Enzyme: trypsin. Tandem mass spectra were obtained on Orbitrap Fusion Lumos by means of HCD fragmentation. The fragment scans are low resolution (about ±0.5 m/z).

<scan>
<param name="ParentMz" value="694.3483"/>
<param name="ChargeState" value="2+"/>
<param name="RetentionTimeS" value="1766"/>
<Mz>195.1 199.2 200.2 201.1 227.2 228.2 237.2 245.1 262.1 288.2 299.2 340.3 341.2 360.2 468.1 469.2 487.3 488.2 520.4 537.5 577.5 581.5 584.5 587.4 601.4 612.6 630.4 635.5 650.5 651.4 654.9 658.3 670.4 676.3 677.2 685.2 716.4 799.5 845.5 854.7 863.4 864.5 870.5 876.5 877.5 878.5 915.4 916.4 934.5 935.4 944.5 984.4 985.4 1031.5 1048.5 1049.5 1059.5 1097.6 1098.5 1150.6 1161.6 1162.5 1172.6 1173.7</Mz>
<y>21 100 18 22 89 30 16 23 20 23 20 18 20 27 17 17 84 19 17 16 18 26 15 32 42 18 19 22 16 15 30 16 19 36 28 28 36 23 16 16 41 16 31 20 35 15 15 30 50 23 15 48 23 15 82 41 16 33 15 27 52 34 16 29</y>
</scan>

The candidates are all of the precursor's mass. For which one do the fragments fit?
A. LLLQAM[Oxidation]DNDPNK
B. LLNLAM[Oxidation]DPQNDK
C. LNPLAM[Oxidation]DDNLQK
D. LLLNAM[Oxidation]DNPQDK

Which one? D, LLLNAM[Oxidation]DNPQDK. The counts of b and y ions that match are 8 for A, 10 for B, 1 for C and 12 for D.

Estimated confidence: secure
Assigned peaks: a2 at 199.2 | b2 at 227.2 | y2-NH3 at 245.1 | y2 at 262.1 | b3 at 340.3 | y4 at 487.3 | y4 iso1 at 488.2 | y10²⁺ at 581.5 | y5 at 601.4 | y6 at 716.4 | y7 at 863.4 | y7 iso1 at 864.5 | y8-H2O at 916.4 | y8 at 934.5 | y8 iso1 at 935.4 | y9-NH3 at 1031.5 | y9 at 1048.5 | y9 iso1 at 1049.5 | y10 at 1161.6 | y10 iso1 at 1162.5